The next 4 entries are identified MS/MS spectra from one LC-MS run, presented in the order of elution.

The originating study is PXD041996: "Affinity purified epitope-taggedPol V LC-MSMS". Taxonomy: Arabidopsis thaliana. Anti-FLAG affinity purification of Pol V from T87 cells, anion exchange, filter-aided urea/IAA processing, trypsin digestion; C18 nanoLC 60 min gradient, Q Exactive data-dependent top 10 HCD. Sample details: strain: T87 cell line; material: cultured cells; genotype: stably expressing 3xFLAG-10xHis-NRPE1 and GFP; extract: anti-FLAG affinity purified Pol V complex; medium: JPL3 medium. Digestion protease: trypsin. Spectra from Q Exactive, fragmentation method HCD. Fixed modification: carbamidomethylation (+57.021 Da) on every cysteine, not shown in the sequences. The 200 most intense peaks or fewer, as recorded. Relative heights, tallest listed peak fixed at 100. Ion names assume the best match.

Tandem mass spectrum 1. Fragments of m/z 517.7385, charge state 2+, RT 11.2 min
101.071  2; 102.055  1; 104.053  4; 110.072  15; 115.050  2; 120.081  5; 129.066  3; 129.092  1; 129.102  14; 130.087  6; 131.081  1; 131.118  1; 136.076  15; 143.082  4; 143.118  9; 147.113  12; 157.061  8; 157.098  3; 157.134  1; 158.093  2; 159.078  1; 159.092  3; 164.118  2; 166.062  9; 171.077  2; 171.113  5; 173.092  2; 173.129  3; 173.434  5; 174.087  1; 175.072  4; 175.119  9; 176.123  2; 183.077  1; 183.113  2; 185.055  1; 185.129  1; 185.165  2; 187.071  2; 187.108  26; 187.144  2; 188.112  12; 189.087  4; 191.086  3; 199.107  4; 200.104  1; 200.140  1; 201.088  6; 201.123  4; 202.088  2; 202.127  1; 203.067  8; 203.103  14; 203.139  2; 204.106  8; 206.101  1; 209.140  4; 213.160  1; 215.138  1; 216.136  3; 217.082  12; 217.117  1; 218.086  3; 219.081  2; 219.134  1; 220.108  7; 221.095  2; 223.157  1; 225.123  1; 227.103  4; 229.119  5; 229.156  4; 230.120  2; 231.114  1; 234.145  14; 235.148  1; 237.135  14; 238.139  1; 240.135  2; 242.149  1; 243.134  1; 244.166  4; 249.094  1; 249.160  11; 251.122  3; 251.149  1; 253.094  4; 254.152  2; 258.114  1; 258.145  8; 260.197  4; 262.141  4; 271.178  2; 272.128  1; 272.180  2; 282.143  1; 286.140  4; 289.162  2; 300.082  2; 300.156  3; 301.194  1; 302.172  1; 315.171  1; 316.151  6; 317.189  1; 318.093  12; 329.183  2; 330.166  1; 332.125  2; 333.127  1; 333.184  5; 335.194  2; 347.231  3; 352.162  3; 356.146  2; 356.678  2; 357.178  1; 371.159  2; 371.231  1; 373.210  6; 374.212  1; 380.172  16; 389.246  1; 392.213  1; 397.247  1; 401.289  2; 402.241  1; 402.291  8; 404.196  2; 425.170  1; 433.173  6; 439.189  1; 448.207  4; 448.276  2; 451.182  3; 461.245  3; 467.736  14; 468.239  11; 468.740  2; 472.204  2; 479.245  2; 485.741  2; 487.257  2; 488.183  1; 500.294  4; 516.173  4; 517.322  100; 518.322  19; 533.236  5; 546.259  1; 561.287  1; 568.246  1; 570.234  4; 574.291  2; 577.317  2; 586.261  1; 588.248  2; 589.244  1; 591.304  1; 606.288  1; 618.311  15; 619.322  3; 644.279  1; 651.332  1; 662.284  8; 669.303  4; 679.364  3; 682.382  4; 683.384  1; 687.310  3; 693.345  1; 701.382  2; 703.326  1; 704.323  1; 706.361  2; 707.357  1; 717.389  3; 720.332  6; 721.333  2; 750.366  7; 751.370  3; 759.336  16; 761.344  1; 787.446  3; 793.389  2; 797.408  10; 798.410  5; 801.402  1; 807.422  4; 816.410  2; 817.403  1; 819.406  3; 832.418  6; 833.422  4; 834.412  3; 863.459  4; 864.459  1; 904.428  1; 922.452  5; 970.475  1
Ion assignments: 129.102 is y1-H2O; 130.087 is y1-NH3; 147.113 is y1; 175.072 is a2; 185.055 is b2-H2O; 203.067 is b2; 262.141 is y2; 300.082 is b3-H2O; 315.171 is y3-H2O; 316.151 is y3-NH3; 318.093 is b3; 448.207 is y4; 561.287 is y5; 618.311 is y6; 717.389 is y7; 832.418 is y8; 833.422 is y8 iso1
Likeliest peptide: SDDVGLDADK [0.85]

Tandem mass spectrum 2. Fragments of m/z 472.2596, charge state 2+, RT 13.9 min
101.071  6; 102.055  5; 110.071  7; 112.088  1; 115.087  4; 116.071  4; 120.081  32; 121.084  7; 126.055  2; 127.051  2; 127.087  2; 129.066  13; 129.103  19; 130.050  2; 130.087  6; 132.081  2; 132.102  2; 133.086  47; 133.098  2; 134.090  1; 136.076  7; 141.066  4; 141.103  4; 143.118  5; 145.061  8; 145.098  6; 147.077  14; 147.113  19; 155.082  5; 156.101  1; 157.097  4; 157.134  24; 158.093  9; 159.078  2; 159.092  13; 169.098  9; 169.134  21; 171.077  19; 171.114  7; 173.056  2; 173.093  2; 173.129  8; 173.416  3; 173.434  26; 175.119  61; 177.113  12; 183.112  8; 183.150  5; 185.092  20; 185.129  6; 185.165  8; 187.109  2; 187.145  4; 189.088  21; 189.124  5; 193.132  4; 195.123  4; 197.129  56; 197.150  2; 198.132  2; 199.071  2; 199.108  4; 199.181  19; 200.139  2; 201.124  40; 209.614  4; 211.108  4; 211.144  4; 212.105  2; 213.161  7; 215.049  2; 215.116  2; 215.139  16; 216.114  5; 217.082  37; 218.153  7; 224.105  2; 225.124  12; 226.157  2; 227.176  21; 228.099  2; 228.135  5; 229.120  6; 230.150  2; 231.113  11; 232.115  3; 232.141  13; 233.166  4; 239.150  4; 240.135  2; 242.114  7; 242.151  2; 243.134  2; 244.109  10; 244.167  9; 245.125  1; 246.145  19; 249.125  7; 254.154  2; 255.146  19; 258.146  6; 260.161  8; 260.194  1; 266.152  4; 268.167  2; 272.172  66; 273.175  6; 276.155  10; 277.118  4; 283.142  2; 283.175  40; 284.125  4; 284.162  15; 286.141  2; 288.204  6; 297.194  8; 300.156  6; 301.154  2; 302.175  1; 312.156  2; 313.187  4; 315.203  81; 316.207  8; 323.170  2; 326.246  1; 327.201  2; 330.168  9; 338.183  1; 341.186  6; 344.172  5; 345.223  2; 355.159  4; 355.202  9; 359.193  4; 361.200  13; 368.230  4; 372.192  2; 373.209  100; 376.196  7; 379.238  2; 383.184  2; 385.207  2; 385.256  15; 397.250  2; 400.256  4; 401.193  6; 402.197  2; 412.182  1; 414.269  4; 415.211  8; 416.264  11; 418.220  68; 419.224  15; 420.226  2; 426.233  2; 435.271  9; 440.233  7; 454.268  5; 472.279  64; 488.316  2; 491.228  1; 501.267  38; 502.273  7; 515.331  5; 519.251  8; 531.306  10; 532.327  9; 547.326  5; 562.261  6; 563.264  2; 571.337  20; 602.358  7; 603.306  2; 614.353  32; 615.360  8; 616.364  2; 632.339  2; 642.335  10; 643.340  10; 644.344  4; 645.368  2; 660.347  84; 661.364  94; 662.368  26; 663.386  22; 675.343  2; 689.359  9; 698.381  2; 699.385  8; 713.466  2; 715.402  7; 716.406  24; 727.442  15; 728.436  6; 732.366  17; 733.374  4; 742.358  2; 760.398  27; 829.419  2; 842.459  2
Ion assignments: 102.055 is immonium E; 129.103 is y1-H2O; 130.087 is y1-NH3; 147.113 is y1; 189.088 is a2; 199.071 is b2-H2O; 200.139 is y2-H2O; 201.124 is y2-NH3; 217.082 is b2; 218.153 is y2; 297.194 is y3-H2O; 302.175 is a3; 312.156 is b3-H2O; 315.203 is y3; 316.207 is y3 iso1; 330.168 is b3; 426.233 is y4-H2O; 501.267 is y5; 502.273 is y5 iso1; 614.353 is y6; 615.360 is y6 iso1; 616.364 is y6 iso2; 727.442 is y7; 842.459 is y8
Likeliest peptide: TDLIGEPAK [0.99]

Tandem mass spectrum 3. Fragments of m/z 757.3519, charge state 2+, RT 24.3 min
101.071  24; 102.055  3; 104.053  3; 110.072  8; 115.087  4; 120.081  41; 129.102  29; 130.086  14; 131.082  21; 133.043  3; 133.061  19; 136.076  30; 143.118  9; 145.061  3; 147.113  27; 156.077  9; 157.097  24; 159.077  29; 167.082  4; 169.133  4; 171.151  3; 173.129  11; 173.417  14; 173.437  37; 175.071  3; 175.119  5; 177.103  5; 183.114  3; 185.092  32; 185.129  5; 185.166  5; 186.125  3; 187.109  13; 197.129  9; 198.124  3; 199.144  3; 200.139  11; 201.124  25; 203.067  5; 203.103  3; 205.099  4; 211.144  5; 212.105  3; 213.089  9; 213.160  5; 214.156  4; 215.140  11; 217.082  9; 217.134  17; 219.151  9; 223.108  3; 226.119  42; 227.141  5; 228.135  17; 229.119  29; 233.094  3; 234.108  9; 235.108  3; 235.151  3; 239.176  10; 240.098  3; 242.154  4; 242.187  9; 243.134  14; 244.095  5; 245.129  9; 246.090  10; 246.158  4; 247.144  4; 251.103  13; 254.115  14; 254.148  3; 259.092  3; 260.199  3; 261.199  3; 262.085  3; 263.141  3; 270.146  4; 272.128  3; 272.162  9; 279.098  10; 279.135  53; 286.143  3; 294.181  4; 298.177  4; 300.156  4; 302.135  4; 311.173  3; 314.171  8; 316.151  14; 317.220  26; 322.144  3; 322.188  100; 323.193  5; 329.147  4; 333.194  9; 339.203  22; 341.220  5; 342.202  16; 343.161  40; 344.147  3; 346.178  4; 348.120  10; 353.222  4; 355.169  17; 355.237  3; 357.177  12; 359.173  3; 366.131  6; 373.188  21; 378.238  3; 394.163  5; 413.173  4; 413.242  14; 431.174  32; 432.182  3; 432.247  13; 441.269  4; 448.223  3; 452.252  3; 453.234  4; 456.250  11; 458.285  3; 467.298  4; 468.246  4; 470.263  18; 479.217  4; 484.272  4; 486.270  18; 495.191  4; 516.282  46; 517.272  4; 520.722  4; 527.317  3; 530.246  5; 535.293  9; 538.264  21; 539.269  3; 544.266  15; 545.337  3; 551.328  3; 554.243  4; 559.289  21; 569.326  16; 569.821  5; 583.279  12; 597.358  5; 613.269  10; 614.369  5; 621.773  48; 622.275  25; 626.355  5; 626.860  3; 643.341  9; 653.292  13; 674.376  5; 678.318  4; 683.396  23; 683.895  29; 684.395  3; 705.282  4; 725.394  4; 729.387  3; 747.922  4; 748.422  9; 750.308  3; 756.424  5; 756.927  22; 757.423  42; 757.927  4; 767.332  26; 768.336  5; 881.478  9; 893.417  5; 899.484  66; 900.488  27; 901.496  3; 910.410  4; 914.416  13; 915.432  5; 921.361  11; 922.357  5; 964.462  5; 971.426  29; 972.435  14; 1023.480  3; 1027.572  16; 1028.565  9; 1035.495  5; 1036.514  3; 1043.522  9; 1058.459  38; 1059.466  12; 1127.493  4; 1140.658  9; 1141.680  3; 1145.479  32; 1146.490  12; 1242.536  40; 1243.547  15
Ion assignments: 120.081 is immonium F; 131.082 is a2; 159.077 is b2; 175.119 is y1; 254.115 is int(PSS-H2O); 254.148 is b3-H2O; 272.128 is int(PSS); 272.162 is b3; 298.177 is int(LPS); 322.188 is y2; 323.193 is y2 iso1; 329.147 is int(PSSG); 456.250 is b5; 520.722 is y9-H2O^2; 538.264 is y4; 539.269 is y4 iso1; 613.269 is y11-NH3^2; 621.773 is y11^2; 622.275 is y11^2 iso1; 653.292 is y5; 678.318 is y12^2; 750.308 is y6-NH3; 767.332 is y6; 768.336 is y6 iso1; 914.416 is y7; 971.426 is y8; 972.435 is y8 iso1; 1058.459 is y9; 1059.466 is y9 iso1; 1127.493 is y10-H2O; 1145.479 is y10; 1146.490 is y10 iso1; 1242.536 is y11; 1243.547 is y11 iso1
Likeliest peptide: SALPSSGFNDTDFR [0.99]

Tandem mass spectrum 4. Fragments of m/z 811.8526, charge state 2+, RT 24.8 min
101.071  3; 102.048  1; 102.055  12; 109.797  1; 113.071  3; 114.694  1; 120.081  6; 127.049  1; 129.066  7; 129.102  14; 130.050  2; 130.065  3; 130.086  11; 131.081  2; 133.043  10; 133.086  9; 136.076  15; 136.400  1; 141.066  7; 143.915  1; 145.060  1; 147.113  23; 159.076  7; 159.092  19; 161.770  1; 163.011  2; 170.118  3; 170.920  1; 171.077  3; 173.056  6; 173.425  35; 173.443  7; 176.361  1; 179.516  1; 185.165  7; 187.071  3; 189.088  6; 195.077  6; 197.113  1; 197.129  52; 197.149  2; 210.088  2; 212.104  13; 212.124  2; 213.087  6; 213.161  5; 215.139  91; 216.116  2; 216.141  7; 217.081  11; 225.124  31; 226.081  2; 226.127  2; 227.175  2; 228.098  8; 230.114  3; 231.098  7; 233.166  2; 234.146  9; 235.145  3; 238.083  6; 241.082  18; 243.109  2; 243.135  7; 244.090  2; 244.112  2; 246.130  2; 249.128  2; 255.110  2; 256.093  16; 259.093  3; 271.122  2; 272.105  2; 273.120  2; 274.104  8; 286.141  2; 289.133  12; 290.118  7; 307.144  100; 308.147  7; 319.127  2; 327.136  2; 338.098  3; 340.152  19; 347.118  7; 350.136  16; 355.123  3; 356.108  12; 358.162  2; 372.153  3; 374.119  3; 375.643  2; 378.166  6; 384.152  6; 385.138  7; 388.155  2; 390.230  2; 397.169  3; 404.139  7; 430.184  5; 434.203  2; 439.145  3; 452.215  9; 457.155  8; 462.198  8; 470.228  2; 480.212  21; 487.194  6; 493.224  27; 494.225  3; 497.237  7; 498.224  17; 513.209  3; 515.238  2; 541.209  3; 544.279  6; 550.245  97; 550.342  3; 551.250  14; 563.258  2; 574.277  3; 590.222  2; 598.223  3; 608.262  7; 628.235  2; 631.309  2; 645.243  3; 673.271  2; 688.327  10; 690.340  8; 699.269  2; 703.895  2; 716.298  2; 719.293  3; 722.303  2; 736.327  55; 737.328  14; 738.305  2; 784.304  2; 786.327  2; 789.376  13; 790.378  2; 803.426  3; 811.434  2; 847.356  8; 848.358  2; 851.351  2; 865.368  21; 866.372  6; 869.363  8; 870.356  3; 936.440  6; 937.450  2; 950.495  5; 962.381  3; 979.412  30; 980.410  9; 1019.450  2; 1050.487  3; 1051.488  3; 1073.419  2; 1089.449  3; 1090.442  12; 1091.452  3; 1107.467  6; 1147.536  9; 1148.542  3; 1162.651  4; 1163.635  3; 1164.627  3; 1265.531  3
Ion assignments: 101.071 is immonium Q; 102.055 is a1; 129.102 is y1-H2O; 130.086 is y1-NH3; 131.081 is int(GT-CO); 133.043 is immonium C(cam); 141.066 is int(GT-H2O); 145.060 is int(DG-CO); 147.113 is y1; 159.076 is int(GT); 159.092 is immonium W; 173.056 is int(DG); 212.104 is int(TQ-H2O); 215.139 is a2; 216.141 is a2 iso1; 225.124 is b2-H2O; 226.127 is b2-H2O iso1; 230.114 is int(TQ); 243.109 is int(QN); 243.135 is b2; 256.093 is int(DGT-H2O); 274.104 is int(DGT); 286.141 is int(LDG); 289.133 is y2-H2O; 290.118 is y2-NH3; 307.144 is y2; 308.147 is y2 iso1; 340.152 is b3-H2O; 347.118 is int(WC); 358.162 is b3; 372.153 is int(QNE); 397.169 is b4-H2O; 404.139 is int(GWC); 487.194 is int(NEWG); 493.224 is y3; 494.225 is y3 iso1; 498.224 is b5-H2O; 550.245 is y4; 551.250 is y4 iso1; 590.222 is int(WGWC); 719.293 is y5-NH3; 736.327 is y5; 737.328 is y5 iso1; 847.356 is y6-H2O; 848.358 is y6-H2O iso1; 865.368 is y6; 866.372 is y6 iso1; 869.363 is b8-H2O; 962.381 is y7-NH3; 979.412 is y7; 980.410 is y7 iso1; 1090.442 is y8-NH3; 1091.452 is y8-NH3 iso1; 1107.467 is y8; 1265.531 is y10
Likeliest peptide: ELDGTQNEWGWCK [0.99]